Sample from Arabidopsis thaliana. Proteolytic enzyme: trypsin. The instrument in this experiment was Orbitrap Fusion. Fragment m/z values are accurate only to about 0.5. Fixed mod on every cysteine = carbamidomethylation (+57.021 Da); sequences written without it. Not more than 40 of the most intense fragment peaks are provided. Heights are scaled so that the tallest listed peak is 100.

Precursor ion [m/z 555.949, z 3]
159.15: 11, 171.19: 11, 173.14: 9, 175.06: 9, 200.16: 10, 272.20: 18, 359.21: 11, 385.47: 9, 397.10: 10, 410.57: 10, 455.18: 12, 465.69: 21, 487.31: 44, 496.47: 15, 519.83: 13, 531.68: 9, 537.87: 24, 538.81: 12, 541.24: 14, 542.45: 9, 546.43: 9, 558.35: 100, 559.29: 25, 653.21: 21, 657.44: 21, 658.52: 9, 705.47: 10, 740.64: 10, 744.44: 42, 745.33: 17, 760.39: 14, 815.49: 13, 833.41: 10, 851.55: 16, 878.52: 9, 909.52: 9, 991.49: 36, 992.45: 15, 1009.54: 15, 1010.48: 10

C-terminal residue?
It is arginine (R).

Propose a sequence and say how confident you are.
ISGNHGSPTASVAQSPR (confidence 0.99)

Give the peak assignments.
175.06 y1, 272.20 y2, 359.21 y3, 487.31 y4, 558.35 y5, 657.44 y6, 744.44 y7, 815.49 y8, 653.21 b7, 851.55 b9, 1009.54 b11, 833.41 b9-H2O, 991.49 b11-H2O, 496.47 b11-H2O++, 173.14 a2, 559.29 y5 13C, 658.52 y6 13C, 745.33 y7 13C, 992.45 b11-H2O 13C, 1010.48 b11 13C

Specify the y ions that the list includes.
y1, y2, y3, y4, y5, y6, y7 and y8.